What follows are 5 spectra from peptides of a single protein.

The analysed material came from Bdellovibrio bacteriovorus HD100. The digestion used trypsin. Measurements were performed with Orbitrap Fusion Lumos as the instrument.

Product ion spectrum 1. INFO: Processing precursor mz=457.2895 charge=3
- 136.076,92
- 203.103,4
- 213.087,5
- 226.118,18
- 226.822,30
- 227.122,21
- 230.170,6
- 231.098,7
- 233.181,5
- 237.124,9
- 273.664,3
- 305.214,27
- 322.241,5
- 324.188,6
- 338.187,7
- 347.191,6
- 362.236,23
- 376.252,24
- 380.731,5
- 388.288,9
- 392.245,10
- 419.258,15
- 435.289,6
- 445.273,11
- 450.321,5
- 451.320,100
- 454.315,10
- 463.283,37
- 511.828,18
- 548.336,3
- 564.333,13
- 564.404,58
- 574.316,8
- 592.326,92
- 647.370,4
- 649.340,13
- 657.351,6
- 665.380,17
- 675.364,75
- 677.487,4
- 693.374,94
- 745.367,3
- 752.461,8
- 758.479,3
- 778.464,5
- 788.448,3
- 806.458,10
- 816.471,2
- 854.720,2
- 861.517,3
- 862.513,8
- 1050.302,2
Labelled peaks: y1+ +K(+304.21) 451.32 | y2+ +L 564.40 | y3+ +L 677.49 | b1+ +(+304.21)-S 392.25 | b2+ +A 463.28 | b3+ +E 592.33 | b4+ +T 693.37 | b5+ +L 806.46 | b2-H2O+ 445.27 | b3-H2O+ 574.32 | b4-H2O+ 675.36 | b5-H2O+ 788.45 | a2+ 435.29 | a3+ 564.33 | a4+ 665.38 | a5+ 778.46 | internal ET-CO 203.10 | internal ET-H2O 213.09 | internal ET 231.10 | intact tag 305.21
Best match: (+304.21)-SAETLLK(+304.21) - 0.99

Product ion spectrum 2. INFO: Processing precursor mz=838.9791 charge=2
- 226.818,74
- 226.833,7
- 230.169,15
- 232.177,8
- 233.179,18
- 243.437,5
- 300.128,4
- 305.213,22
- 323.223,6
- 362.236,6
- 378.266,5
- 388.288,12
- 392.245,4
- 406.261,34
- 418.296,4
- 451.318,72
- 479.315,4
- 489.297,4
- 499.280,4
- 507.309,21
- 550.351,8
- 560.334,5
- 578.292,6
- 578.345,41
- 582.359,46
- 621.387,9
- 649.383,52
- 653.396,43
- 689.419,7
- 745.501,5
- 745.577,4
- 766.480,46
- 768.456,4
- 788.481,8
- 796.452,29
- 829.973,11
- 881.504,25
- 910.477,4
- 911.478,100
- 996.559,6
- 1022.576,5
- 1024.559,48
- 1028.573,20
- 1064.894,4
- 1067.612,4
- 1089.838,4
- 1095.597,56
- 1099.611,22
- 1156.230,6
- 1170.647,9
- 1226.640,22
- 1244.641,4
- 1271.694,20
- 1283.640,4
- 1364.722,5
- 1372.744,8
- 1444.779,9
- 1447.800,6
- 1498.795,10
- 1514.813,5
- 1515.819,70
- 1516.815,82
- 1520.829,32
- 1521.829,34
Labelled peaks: y1+ +K(+304.21) 451.32 | y2+ +M 582.36 | y3+ +A 653.40 | y4+ +L 766.48 | y5+ +D 881.50 | y6+ +F 1028.57 | y7+ +A 1099.61 | y8+ +A 1170.65 | y9+ +T 1271.69 | b1+ +(+304.21)-T 406.26 | b2+ +T 507.31 | b3+ +A 578.35 | b4+ +A 649.38 | b5+ +F 796.45 | b6+ +D 911.48 | b7+ +L 1024.56 | b8+ +A 1095.60 | b9+ +M 1226.64 | b2-H2O+ 489.30 | b3-H2O+ 560.33 | a1+ 378.27 | a2+ 479.32 | a3+ 550.35 | a4+ 621.39 | a5+ 768.46 | a7+ 996.56 | p-H2O++ 829.97 | intact tag 305.21
Best match: (+304.21)-TTAAFDLAMK(+304.21) - 0.99

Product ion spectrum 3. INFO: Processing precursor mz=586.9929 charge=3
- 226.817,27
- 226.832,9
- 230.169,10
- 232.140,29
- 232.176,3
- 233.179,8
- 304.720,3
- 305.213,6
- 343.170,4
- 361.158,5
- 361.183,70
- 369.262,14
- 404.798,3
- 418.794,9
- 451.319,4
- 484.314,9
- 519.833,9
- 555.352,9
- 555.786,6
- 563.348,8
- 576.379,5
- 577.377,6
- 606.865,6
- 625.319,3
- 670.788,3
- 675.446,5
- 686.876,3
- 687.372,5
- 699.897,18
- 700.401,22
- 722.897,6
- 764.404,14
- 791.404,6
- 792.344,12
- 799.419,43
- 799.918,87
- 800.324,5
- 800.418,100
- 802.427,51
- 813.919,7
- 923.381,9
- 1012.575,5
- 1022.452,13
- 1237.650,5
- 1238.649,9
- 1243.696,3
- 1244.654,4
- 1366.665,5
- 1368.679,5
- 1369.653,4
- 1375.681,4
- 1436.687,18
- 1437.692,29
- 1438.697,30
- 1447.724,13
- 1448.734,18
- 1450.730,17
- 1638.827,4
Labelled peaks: y2+ +GR 232.14 | y3+ +E 361.18 | y7++ 361.16 | y8+ +A 792.34 | y9+ +M 923.38 | y10+ +V 1022.45 | b1++ +(+304.21)-K(+304.21) 369.26 | b2++ +V 418.79 | b3++ +M 484.31 | b4++ +A 519.83 | b5++ +S 563.35 | b6++ +S 606.87 | b8++ +AD 699.90 | y3-H2O+ 343.17 | intact tag 305.21 | b8++ iso1 700.40
Best match: (+304.21)-K(+304.21)VMASSADEGR - 0.99

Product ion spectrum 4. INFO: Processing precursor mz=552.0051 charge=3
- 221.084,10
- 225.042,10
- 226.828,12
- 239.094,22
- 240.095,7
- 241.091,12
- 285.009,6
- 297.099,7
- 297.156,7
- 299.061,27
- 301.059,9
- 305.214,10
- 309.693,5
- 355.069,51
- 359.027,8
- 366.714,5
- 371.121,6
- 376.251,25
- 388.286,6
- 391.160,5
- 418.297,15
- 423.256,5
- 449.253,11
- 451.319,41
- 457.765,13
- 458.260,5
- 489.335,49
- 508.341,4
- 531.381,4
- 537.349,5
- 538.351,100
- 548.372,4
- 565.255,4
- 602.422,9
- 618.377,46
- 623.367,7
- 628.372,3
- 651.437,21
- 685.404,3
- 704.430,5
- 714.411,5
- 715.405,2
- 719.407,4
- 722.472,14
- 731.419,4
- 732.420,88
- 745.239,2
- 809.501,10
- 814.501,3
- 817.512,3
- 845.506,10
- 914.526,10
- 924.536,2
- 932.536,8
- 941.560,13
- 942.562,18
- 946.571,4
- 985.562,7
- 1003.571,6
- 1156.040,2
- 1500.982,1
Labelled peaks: y1+ +K(+304.21) 451.32 | y2+ +S 538.35 | y3+ +I 651.44 | y4+ +A 722.47 | y5+ +S 809.50 | b1+ +(+304.21)-A 376.25 | b2+ +I 489.34 | b3+ +E 618.38 | b4+ +N 732.42 | b5+ +L 845.51 | b6+ +S 932.54 | b7+ +A 1003.57 | b4-H2O+ 714.41 | b6-H2O+ 914.53 | b7-H2O+ 985.56 | a4+ 704.43 | a5+ 817.51 | intact tag 305.21
Best match: (+304.21)-AIENLSAISK(+304.21) - 0.99

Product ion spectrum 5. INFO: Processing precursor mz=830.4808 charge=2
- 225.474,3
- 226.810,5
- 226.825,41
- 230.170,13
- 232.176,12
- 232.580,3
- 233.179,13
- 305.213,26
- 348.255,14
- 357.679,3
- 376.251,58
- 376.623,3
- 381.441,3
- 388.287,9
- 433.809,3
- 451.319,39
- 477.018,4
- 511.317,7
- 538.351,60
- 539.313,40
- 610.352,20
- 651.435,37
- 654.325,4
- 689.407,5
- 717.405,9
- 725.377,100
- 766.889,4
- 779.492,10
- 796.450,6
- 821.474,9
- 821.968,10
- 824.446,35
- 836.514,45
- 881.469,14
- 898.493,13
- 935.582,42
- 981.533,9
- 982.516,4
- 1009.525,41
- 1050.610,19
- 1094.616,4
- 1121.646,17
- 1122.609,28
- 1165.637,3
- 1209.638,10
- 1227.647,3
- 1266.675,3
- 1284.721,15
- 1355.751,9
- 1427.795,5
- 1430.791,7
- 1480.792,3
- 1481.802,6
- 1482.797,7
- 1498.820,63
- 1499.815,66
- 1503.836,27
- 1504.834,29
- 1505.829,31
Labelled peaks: y1+ +K(+304.21) 451.32 | y2+ +S 538.35 | y3+ +I 651.44 | y4+ +Q 779.49 | y5+ +G 836.51 | y6+ +V 935.58 | y7+ +D 1050.61 | y8+ +A 1121.65 | y9+ +Y 1284.72 | b1+ +(+304.21)-A 376.25 | b2+ +Y 539.31 | b3+ +A 610.35 | b4+ +D 725.38 | b5+ +V 824.45 | b6+ +G 881.47 | b7+ +Q 1009.53 | b8+ +I 1122.61 | b9+ +S 1209.64 | a1+ 348.26 | a2+ 511.32 | a5+ 796.45 | a7+ 981.53 | a8+ 1094.62 | p-H2O++ 821.47 | p-NH3++ 821.97 | intact tag 305.21
Best match: (+304.21)-AYADVGQISK(+304.21) - 0.99

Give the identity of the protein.
Adventurous gliding motility protein U (agmU, Q6MMZ1).

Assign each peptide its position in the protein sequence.
KVMASSADEGR (578-588), AYADVGQISK (680-689), SAETLLK (690-696), TTAAFDLAMK (794-803), AIENLSAISK (1126-1135).

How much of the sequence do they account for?
48 of 1237 residues (4%).